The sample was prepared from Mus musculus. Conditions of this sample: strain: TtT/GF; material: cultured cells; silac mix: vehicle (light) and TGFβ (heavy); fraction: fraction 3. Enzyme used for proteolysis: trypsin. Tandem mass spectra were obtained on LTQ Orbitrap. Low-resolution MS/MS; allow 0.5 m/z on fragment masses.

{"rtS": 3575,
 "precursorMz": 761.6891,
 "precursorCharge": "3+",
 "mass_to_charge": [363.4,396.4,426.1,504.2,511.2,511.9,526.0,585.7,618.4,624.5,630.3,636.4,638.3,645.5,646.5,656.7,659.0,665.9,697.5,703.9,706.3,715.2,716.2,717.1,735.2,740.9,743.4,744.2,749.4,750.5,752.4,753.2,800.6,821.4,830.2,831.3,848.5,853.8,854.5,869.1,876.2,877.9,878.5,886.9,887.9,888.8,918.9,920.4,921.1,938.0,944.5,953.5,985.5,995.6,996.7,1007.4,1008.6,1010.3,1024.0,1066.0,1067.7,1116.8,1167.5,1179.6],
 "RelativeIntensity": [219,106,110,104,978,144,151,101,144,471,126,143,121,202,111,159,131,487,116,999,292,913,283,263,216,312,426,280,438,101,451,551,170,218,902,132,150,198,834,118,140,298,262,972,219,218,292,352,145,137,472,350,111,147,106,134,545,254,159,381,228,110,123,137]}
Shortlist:
* VHSPSGALEEC(+57.02)YVTEIDQDK(+6.02) (confidence 0.99)
Modified residues: carbamidomethylation on C11 and a heavy SILAC label on K20; Chemical formula: C90[13C]6H149N25O37S; Monoisotopic mass: 2282.0468 Da; Matched intensity: 52%; Cleavages seen: 14 of 19; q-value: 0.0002; From protein: Filamin-A (Flna, Q8BTM8); Protein positions: 2368-2387; Order not fixed by the main ion series: V1-H2, S3-A7
Identified fragments:
396.4: y3+
504.2: b10++
511.2: y4+
624.5: y5+
636.4: b7+
665.9: b12++
715.2: b13++
749.4: b8+
750.5: b8+ 13C
753.2: y6+
821.4: b15-H2O++
830.2: b15++
854.5: y7+
878.5: b9+
886.9: b16++
944.5: b17++
953.5: y8+
1007.4: b10+
1008.6: b18++
1024.0: y18++
1066.0: b19++
1167.5: b11+